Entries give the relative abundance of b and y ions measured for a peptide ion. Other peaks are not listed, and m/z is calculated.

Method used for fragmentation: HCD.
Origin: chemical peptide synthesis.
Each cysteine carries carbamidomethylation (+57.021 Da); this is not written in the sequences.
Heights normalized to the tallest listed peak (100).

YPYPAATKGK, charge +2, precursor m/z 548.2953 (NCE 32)
147.113 2 y1
204.134 6 y2
261.123 54 b2
288.179 1 y6 2+
332.229 4 y3
336.706 26 y7 2+
418.237 13 y8 2+
424.187 12 b3
433.277 5 y4
466.764 20 y9 2+
504.314 5 y5
521.239 1 b4
575.351 9 y6
592.277 1 b5
663.314 1 b6
672.404 100 y7
764.361 1 b7
835.467 28 y8
892.456 2 b8
932.520 8 y9
949.478 1 b9

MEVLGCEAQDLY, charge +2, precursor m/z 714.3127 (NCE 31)
182.081 90 y1
261.090 100 b2
295.165 16 y2
360.159 94 b3
473.243 26 b4
530.264 20 b5
690.295 23 b6
819.338 32 b7
890.375 23 b8
1018.433 15 b9
1133.460 45 b10

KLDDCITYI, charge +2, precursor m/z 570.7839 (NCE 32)
132.102 84 y1
295.165 100 y2
357.213 11 b3
423.705 35 b7 2+
472.240 20 b4
632.271 77 b5
745.355 50 b6
846.403 91 b7
1009.466 32 b8

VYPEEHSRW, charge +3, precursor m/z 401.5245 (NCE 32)
205.097 18 y1
263.139 7 b2
293.148 16 y4 2+
357.670 7 y5 2+
361.198 9 y2
422.191 9 y6 2+
448.230 43 y3
470.717 85 y7 2+
552.249 4 y8 2+
585.289 65 y4
714.332 91 y5
843.374 100 y6
940.427 10 y7

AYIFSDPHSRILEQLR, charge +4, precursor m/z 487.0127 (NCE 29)
175.119 13 y1
235.108 36 b2
348.192 5 b3
384.560 10 y9 3+
416.911 56 y10 3+
455.253 8 y11 3+
484.264 6 y12 3+
507.806 17 y8 2+
533.286 44 y13 3+
545.304 5 y4
570.981 9 y14 3+
576.336 21 y9 2+
624.862 100 y10 2+
658.388 18 y5
682.376 17 y11 2+
725.892 97 y12 2+
799.426 57 y13 2+

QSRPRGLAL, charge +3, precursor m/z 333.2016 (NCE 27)
132.102 79 y1
203.139 19 y2
313.180 8 b5 2+
341.691 24 b6 2+
398.233 57 b7 2+
433.751 100 b8 2+
435.269 26 y8 2+
626.398 9 y6
795.458 7 b7

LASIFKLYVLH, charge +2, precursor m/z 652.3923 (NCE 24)
156.077 100 y1
185.128 5 b2
269.161 23 y2
272.160 14 b3
368.229 7 y3
385.245 7 b4
531.293 4 y4
560.332 25 y9 2+
595.850 10 y10 2+
772.472 7 y6
773.492 7 b7
919.540 41 y7
936.555 5 b8
1035.624 17 b9
1119.656 7 y9
1148.708 38 b10

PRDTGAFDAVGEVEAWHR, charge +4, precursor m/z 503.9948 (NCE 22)
175.119 3 y1
299.651 14 b6 2+
312.178 4 y2
361.517 4 y9 3+
373.185 15 b7 2+
385.196 4 y10 3+
399.206 7 y6 2+
423.539 6 y11 3+
430.698 55 b8 2+
463.728 6 y7 2+
466.217 28 b9 2+
472.562 29 y12 3+
492.238 100 y8 2+
498.257 14 y3
515.751 10 b10 2+
527.257 9 b5
541.773 54 y9 2+
569.294 6 y4
577.291 53 y10 2+
598.294 55 b6
608.783 4 b12 2+
634.805 66 y11 2+
698.337 9 y5
708.339 17 y12 2+
722.839 3 b14 2+
745.363 9 b7
797.405 3 y6
860.390 6 b8
931.427 13 b9
983.469 5 y8

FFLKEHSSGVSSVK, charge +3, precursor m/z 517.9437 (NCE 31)
147.113 40 y1
246.181 7 y2
295.144 34 b2
401.716 6 b6 2+
420.245 8 y4
444.233 14 y9 2+
445.232 9 b7 2+
572.801 33 y11 2+
576.335 13 y6
610.309 6 b11 2+
629.344 100 y12 2+
653.825 8 b12 2+
663.367 25 y7
702.878 48 y13 2+
750.399 28 y8
887.458 7 y9
1016.501 8 y10

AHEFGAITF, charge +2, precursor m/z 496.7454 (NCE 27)
166.086 100 y1
209.103 13 b2
267.134 95 y2
338.146 16 b3
380.218 2 y3
414.206 25 b8 2+
485.214 7 b4
542.236 7 b5
613.273 91 b6
726.357 96 b7
827.405 30 b8

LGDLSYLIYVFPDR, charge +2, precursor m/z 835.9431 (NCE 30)
171.113 5 b2
175.119 19 y1
286.140 71 b3
387.199 35 y3
399.224 13 b4
534.267 60 y4
633.336 32 y5
649.319 15 b6
762.403 15 b7
796.399 100 y6
875.487 6 b8
909.483 80 y7
1022.567 61 y8
1185.630 44 y9
1272.662 50 y10

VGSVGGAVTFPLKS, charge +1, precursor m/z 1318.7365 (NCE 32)
157.097 4 b2
234.145 40 y2
244.129 10 b3
343.198 6 b4
347.229 5 y3
400.219 4 b5
444.282 100 y4
457.241 4 b6
528.278 38 b7
591.350 49 y5
627.346 11 b8
692.398 33 y6
728.394 11 b9
791.466 12 y7
862.503 5 y8
875.462 12 b10
919.525 4 y9
976.546 11 y10

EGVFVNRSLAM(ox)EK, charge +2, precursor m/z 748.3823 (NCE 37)
147.113 71 y1
187.071 100 b2
276.155 37 y2
286.140 74 b3
423.191 28 y3
433.208 14 b4
494.228 21 y4
532.277 6 b5
532.282 6 y9 2+
605.816 13 y10 2+
683.861 5 y12 2+
694.344 5 y6
802.421 8 b7
850.445 5 y7
889.453 22 b8
964.488 27 y8
1002.537 32 b9
1063.556 20 y9
1073.574 62 b10
1210.625 22 y10
1220.609 5 b11